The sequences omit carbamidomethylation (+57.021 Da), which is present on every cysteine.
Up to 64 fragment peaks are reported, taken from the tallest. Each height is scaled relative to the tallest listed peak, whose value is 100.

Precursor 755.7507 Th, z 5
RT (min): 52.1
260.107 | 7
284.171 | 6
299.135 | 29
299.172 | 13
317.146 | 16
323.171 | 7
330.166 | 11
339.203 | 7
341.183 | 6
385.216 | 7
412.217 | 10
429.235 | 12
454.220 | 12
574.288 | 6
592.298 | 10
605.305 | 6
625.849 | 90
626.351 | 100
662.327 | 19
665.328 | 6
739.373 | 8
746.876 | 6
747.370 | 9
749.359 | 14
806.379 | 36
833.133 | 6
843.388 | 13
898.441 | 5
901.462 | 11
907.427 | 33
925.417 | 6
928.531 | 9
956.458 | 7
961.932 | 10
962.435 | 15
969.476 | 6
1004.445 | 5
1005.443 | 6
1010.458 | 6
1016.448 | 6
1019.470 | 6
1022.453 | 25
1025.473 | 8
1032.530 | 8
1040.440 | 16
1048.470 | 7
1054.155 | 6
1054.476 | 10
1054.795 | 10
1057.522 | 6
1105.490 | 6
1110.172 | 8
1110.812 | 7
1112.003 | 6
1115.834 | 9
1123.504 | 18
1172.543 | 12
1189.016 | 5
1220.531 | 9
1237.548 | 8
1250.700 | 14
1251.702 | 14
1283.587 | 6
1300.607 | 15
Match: SAASIGQLYDALHAPETHDTLCWNTDTGSGGYTHK
Confidence: 90%
Also possible: none
Modified residues: only the fixed ones | Theoretical neutral mass: 3773.7016 Da | Bonds covered: 14 of 34 | Source protein: 4-hydroxyphenylacetate 3-monooxygenase, oxygenase component (hpaB, A0A6L9JNE8) | Precursor neutral mass: 3773.717 Da | Peptide ends: one end was not made by the enzyme | Residues the ladder does not order: S1-S4, G6-L8, Y9-A14, P15-W23, G31-Y32, H34-K35
Peak identities: 284.171: y2, 299.135: b4-H2O, 299.172: IGQ internal, 317.146: b4, 330.166: DTL internal, 385.216: y3, 412.217: b5-H2O, 454.220: y9^2, 605.305: y5, 662.327: y6, 739.373: b15-H2O^2, 749.359: y7, 806.379: y8, 907.427: y9, 1004.445: y10-H2O, 1005.443: y10-H2O iso1, 1016.448: y27^3, 1022.453: y10, 1105.490: y11-H2O, 1115.834: y30^3, 1123.504: y11, 1189.016: y21^2, 1237.548: y12

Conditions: Source species: Photorhabdus laumondii. Proteins were subjected to digestion with trypsin. Mass spectrometer used: Q Exactive.